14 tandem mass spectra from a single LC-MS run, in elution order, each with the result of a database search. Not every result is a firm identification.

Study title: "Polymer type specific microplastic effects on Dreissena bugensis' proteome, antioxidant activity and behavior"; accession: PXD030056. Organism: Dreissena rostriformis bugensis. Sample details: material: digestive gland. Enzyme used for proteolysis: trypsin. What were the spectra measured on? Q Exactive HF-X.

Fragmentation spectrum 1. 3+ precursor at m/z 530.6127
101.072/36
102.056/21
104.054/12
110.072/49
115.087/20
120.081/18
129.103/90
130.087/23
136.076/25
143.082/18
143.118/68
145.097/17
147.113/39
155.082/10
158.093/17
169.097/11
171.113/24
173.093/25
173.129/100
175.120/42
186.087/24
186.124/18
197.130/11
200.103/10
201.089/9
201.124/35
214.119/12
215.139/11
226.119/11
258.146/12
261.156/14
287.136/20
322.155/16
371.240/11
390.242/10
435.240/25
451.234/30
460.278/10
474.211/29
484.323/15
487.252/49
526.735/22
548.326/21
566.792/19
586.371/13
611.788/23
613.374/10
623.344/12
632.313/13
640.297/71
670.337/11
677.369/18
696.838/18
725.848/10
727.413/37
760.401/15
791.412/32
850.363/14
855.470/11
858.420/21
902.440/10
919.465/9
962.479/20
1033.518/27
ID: AVTANVASEENIKDK selected as M+1
Match probability: 0.90
Runners-up: none in contention
Mods: none
Calculated mass: 1587.8104 Da
Matched intensity: 23%
Protein match: Uncharacterized protein (DPMN_185543, A0A9D4I8T6)
Measured neutral mass: 1588.816 Da (M+1 peak)
Interpreted peaks: 129.103 [y1-H2O]; 143.118 [a2]; 147.113 [y1]; 1033.518 [y9]; 171.113 [b2]; 130.087 [y1-NH3]; 102.056 [imm(E)]; 858.420 [y7-NH3]; 962.479 [y8]; 566.792 [y10++]

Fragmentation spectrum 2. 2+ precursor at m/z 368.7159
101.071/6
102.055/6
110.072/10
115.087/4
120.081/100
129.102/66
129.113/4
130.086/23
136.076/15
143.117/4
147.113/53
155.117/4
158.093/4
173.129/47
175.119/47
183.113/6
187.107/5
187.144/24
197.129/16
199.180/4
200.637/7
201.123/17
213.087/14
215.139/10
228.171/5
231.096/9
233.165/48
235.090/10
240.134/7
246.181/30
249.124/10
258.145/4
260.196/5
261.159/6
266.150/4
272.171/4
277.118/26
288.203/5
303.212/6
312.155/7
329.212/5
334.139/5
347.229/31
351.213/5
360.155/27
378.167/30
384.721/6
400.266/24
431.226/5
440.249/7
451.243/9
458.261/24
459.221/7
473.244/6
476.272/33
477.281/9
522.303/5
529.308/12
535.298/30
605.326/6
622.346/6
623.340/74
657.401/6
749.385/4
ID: not identified
Measured neutral mass: 735.417 Da

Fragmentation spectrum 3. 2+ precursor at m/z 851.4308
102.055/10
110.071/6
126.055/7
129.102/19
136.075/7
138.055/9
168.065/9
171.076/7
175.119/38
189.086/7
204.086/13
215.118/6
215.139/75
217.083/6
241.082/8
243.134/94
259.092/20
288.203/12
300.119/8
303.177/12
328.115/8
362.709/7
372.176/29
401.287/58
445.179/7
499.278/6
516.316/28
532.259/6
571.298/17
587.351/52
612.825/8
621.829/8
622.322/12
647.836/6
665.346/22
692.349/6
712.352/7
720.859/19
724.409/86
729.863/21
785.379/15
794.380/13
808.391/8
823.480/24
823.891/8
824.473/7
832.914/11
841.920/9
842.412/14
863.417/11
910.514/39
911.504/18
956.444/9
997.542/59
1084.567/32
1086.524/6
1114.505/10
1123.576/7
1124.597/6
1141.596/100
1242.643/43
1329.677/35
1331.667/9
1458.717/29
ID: LEESTGSSSVHADLIR selected as M+1
Match probability: 0.99
Runners-up: none in contention
Mods: none
Calculated mass: 1699.8377 Da
Matched intensity: 81%
Protein match: Paramyosin (DPMN_112278, A0A9D4QQI0)
Measured neutral mass: 1700.847 Da (M+1 peak)
Interpreted peaks: 1141.596 [y11]; 243.134 [b2]; 724.409 [y6]; 215.139 [a2]; 997.542 [y9]; 401.287 [y3]; 587.351 [y5]; 1242.643 [y12]; 910.514 [y8]; 175.119 [y1]; 1329.677 [y13]; 1084.567 [y10]; 372.176 [b3]; 1458.717 [y14]; 516.316 [y4]; 823.480 [y7]; 665.346 [y13++]; 729.863 [y14++]; 259.092 [EE internal]; 720.859 [y14-H2O++]; 571.298 [y11++]; 785.379 [y15-H2O++]; 842.412 [precursor-NH3++]; 794.380 [y15++]; 288.203 [y2]; 1114.505 [b11]; 102.055 [imm(E)]; 841.920 [precursor-H2O++]; 621.829 [y12++]; 612.825 [y12-H2O++]; 241.082 [EE-H2O internal]; 189.086 [ST internal]; 1123.576 [y11-H2O]; 171.076 [ST-H2O internal]; 499.278 [y9++]; 110.071 [imm(H)]; 217.083 [ES internal]

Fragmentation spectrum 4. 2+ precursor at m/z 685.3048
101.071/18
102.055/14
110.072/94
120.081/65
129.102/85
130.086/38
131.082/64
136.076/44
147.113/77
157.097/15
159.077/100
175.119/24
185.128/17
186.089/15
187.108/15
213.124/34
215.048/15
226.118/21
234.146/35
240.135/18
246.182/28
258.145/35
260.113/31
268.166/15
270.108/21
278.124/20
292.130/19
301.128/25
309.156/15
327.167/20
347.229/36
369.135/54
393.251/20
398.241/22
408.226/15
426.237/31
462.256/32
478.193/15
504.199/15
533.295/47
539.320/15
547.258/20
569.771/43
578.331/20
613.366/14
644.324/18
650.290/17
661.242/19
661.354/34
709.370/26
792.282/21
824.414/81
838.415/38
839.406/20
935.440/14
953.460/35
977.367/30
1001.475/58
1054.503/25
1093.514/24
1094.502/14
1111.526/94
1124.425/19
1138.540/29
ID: AC(cam)HYEMGQFVK
Match probability: 0.75
Runners-up: none in contention
Measured neutral mass: 1368.595 Da
Interpreted peaks: 110.072 [imm(H)]; 129.102 [y1-H2O]; 147.113 [y1]; 120.081 [imm(F)]; 1001.475 [y8]; 369.135 [b3]; 136.076 [imm(Y)]; 569.771 [y9++]; 130.086 [y1-NH3]; 838.415 [y7]; 977.367 [b8]; 1138.540 [y9]; 246.182 [y2]; 709.370 [y6]; 792.282 [b6]; 393.251 [y3]; 578.331 [y5]; 1124.425 [b9]; 661.242 [b5]; 101.071 [imm(Q)]; 102.055 [imm(E)]

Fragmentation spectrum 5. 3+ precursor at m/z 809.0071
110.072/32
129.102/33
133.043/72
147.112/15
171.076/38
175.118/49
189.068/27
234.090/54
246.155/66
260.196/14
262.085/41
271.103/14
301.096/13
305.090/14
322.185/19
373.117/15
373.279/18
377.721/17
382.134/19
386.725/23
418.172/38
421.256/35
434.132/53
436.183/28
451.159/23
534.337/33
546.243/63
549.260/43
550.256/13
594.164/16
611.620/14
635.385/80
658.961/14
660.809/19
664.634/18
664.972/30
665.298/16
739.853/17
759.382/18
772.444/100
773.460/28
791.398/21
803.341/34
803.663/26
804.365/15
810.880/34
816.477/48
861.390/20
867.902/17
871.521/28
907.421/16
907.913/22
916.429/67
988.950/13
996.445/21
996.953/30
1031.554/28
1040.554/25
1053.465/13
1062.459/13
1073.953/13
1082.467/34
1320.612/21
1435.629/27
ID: no peptide assigned
Measured neutral mass: 2423.999 Da

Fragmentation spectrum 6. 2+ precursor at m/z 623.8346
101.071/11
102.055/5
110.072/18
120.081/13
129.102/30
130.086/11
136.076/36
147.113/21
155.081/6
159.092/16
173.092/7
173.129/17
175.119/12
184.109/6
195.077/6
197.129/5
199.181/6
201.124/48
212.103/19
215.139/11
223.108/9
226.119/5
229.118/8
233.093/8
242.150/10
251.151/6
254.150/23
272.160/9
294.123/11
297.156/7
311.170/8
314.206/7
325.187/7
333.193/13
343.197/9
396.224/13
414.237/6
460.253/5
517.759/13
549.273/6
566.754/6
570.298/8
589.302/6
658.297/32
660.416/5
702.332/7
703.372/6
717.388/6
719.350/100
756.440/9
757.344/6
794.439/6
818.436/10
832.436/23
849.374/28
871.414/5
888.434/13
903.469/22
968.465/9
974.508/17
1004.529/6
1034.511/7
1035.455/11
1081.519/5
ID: ATVAALPLSC(cam)SR selected as M+1
Match probability: 0.99
Runners-up: none in contention
Mods: carbamidomethylation on C10
Calculated mass: 1244.6547 Da
Matched intensity: 31%
Protein match: Cytosol aminopeptidase domain-containing protein (DPMN_170265, A0A9D4DXI0)
Measured neutral mass: 1245.655 Da (M+1 peak)
Interpreted peaks: 719.350 [y6]; 254.150 [b3-H2O]; 832.436 [y7]; 903.469 [y8]; 974.508 [y9]; 396.224 [b5-H2O]; 175.119 [y1]; 242.150 [VAA internal]; 343.197 [b4]; 272.160 [b3]; 173.092 [b2]; 325.187 [b4-H2O]; 414.237 [b5]; 155.081 [b2-H2O]

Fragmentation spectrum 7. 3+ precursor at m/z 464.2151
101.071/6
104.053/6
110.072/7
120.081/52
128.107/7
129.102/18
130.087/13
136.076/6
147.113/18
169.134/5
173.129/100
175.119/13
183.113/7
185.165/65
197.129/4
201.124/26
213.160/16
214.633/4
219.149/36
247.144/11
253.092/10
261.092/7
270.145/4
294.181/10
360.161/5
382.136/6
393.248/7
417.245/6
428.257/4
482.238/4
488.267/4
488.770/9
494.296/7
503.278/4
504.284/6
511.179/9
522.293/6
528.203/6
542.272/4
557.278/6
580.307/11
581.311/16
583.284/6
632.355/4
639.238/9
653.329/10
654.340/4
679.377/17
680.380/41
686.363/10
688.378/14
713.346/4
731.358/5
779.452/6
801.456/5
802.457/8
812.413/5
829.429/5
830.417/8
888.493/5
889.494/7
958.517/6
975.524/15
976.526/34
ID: unidentified
Measured neutral mass: 1389.623 Da

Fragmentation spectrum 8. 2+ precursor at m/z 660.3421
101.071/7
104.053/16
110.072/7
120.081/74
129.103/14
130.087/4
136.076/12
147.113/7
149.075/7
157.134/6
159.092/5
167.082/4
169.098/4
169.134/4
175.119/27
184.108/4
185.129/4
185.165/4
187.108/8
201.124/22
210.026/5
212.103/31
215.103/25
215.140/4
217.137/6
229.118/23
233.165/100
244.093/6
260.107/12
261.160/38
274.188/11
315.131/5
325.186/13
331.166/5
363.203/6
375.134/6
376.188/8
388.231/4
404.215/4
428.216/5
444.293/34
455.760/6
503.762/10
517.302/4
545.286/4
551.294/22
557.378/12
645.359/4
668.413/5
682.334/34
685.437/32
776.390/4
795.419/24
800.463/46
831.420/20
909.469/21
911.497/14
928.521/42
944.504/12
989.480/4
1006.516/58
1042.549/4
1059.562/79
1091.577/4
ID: DLFLGEQLQEK
Match probability: 0.90
Runners-up: none in contention
Mods: none
Calculated mass: 1318.6769 Da
Mass error: -5.5 ppm
Matched intensity: 20%
Measured neutral mass: 1318.670 Da
Peptide ends: one end was not made by the enzyme
Interpreted peaks: 120.081 [imm(F)]; 229.118 [b2]; 201.124 [a2]; 831.420 [y7]; 129.103 [y1-H2O]; 944.504 [y8]; 376.188 [b3]; 147.113 [y1]; 101.071 [imm(Q)]; 130.087 [y1-NH3]; 645.359 [y5]; 404.215 [y3]; 517.302 [y4]; 1091.577 [y9]

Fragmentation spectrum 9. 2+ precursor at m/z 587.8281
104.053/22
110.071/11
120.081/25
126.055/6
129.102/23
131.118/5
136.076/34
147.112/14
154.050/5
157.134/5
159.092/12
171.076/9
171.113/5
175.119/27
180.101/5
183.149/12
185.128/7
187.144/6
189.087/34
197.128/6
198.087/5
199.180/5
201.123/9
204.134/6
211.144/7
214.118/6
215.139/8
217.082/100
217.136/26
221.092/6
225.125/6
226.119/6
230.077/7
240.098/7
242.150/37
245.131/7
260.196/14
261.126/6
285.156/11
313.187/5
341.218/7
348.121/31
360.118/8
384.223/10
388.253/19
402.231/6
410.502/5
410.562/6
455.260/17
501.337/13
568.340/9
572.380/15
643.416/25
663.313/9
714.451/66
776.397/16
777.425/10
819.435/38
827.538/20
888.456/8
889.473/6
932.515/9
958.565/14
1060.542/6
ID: SEMIAAALGALK
Match probability: 0.99
Runners-up: none in contention
Mods: none
Calculated mass: 1173.6427 Da
Mass error: -0.9 ppm
Matched intensity: 55%
Measured neutral mass: 1173.642 Da
Peptide ends: one end was not made by the enzyme
Interpreted peaks: 217.082 [b2]; 714.451 [y8]; 242.150 [ALG internal]; 189.087 [a2]; 348.121 [b3]; 217.136 [MI-CO internal]; 643.416 [y7]; 129.102 [y1-H2O]; 104.053 [imm(M)]; 827.538 [y9]; 388.253 [y4]; 572.380 [y6]; 260.196 [y2]; 147.112 [y1]; 958.565 [y10]; 501.337 [y5]; 185.128 [IA internal]; 245.131 [MI internal]; 214.118 [AAA internal]; 313.187 [AALG internal]; 171.113 [LG internal]; 157.134 [IA-CO internal]

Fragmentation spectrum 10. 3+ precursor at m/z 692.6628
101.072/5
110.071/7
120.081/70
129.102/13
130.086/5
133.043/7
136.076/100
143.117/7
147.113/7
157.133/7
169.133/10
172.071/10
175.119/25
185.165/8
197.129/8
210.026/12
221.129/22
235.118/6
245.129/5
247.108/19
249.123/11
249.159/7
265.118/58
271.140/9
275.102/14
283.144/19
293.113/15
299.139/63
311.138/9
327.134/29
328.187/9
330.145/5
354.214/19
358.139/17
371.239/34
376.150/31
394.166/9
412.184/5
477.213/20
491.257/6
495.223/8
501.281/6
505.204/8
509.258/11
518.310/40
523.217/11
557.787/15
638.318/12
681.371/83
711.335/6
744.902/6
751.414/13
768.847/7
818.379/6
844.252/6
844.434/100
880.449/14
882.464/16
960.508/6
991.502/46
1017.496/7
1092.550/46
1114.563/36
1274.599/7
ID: YYLVDFC(cam)PHELFTNTR selected as M+1
Match probability: 0.99
Runners-up: none in contention
Mods: carbamidomethylation on C7
Calculated mass: 2073.9618 Da
Matched intensity: 36%
Protein match: Luc7-like protein 3 (DPMN_181603, A0A9D4DCN5)
Measured neutral mass: 2074.967 Da (M+1 peak)
Interpreted peaks: 136.076 [imm(Y)]; 120.081 [imm(F)]; 299.139 [a2]; 1114.563 [y9]; 327.134 [b2]; 175.119 [y1]; 557.787 [y9++]; 880.449 [y7]; 751.414 [y6]; 638.318 [y5]; 509.258 [y8++]; 328.187 [LVD internal]; 1017.496 [y8]; 110.071 [imm(H)]; 133.043 [imm(C(cam))]; 768.847 [y12++]; 1274.599 [y10]; 818.379 [y13++]; 491.257 [y4]; 711.335 [y11++]

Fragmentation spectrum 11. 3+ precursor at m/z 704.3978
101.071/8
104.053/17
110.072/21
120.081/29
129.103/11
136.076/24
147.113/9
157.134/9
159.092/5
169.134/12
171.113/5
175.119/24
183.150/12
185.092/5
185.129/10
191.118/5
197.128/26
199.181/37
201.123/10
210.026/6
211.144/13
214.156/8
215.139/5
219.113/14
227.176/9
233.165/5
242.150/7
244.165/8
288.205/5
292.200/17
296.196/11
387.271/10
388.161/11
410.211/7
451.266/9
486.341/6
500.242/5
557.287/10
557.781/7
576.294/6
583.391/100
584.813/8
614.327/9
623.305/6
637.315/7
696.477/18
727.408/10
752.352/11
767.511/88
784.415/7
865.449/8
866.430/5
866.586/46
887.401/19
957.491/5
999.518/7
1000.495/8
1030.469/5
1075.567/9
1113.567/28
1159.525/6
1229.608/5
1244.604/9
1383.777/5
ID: LLSYHIGTNNMVAIPVVLR selected as M+1
Match probability: 0.99
Runners-up: none in contention
Mods: none
Calculated mass: 2109.1769 Da
Matched intensity: 70%
Protein match: MHD domain-containing protein (DPMN_056118, A0A9D4HR79)
Measured neutral mass: 2110.172 Da (M+1 peak)
Interpreted peaks: 583.391 [y5]; 767.511 [y7]; 866.586 [y8]; 199.181 [a2]; 1113.567 [b10]; 197.128 [PV internal]; 136.076 [imm(Y)]; 175.119 [y1]; 110.072 [imm(H)]; 696.477 [y6]; 104.053 [imm(M)]; 292.200 [y5++]; 211.144 [IP internal]; 183.150 [IP-CO internal]; 169.134 [PV-CO internal]; 296.196 [b3-H2O]; 388.161 [SYH internal]; 185.129 [AI internal]; 727.408 [b6]; 387.271 [y3]; 557.287 [b10++]; 201.123 [LS internal]; 227.176 [b2]; 614.327 [b5]; 157.134 [AI-CO internal]; 1244.604 [b11]; 999.518 [b9]; 486.341 [y4]; 1383.777 [y13]; 288.205 [y2]; 171.113 [IG internal]

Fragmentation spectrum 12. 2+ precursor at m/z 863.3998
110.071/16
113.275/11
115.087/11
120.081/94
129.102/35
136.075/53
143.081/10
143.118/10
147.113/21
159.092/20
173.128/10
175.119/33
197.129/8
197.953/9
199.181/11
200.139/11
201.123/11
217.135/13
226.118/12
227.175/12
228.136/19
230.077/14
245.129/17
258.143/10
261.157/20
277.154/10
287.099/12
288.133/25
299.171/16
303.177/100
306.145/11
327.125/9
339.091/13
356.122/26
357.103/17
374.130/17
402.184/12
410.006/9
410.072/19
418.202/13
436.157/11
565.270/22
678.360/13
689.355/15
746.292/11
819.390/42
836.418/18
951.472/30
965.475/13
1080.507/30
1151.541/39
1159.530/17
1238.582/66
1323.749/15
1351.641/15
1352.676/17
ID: DNGSLSAESWLFDQR selected as M+1
Match probability: 0.99
Runners-up: none in contention
Mods: none
Calculated mass: 1723.7802 Da
Matched intensity: 52%
Protein match: Protein farnesyltransferase subunit beta (DPMN_141669, A0A9D4JMT9)
Measured neutral mass: 1724.785 Da (M+1 peak)
Interpreted peaks: 303.177 [y2]; 120.081 [imm(F)]; 1238.582 [y10]; 1151.541 [y9]; 175.119 [y1]; 1080.507 [y8]; 951.472 [y7]; 356.122 [b4-H2O]; 565.270 [y4]; 159.092 [imm(W)]; 261.157 [LF internal]; 374.130 [b4]; 357.103 [b4-NH3]; 1351.641 [y11]; 230.077 [b2]; 678.360 [y5]; 418.202 [y3]; 287.099 [b3]; 201.123 [SL internal]; 173.128 [SL-CO internal]; 258.143 [GSL internal]

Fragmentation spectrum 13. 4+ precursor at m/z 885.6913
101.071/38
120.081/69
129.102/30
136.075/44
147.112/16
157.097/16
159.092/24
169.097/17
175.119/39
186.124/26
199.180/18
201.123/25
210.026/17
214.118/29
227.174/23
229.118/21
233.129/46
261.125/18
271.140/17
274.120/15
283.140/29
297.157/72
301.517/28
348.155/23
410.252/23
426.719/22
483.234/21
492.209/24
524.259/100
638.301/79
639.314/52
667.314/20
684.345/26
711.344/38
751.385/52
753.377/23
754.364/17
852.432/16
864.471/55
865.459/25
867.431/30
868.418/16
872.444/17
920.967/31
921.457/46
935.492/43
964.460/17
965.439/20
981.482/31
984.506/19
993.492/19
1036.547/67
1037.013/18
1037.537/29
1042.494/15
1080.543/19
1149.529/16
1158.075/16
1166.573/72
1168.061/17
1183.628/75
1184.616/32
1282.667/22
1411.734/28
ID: unknown
Measured neutral mass: 3538.736 Da

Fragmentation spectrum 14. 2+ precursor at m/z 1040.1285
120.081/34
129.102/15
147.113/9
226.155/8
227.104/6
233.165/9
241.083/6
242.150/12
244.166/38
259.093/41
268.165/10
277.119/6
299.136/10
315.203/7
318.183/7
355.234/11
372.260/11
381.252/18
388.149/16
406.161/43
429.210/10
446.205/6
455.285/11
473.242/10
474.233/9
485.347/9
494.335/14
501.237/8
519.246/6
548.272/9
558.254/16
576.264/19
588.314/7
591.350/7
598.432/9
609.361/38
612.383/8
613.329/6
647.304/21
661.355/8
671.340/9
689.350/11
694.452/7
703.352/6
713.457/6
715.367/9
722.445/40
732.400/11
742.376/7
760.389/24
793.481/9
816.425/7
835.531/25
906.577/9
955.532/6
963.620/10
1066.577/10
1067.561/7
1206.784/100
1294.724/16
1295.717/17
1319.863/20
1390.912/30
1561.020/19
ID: unidentified
Measured neutral mass: 2078.242 Da